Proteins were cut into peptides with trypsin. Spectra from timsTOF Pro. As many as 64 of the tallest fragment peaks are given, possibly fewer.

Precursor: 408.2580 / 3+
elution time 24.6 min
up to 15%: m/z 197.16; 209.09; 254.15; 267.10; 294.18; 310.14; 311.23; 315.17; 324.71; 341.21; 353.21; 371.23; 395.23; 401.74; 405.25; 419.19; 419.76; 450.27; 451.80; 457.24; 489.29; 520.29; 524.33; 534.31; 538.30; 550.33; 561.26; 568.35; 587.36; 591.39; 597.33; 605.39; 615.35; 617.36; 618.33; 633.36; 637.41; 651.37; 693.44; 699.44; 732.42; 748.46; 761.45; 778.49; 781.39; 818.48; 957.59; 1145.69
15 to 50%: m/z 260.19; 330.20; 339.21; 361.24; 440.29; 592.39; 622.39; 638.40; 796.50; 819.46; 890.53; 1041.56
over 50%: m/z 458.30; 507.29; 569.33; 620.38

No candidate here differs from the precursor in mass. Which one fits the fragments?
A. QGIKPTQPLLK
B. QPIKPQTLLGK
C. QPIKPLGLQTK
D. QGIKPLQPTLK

The answer is D. Compare the matched b and y ions: 3 for A, 1 for B, 1 for C and 6 for D.

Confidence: 0.99
Peak annotations:
m/z 260.19: y2
m/z 361.24: y3
m/z 458.30: y4
m/z 699.44: y6
m/z 796.50: y7
m/z 524.33: b5
m/z 637.41: b6
m/z 440.29: y4-18
m/z 568.35: y5-18
m/z 569.33: y5-17
m/z 341.21: y6-18^2
m/z 778.49: y7-18
m/z 507.29: b5-17
m/z 254.15: b5-17^2
m/z 620.38: b6-17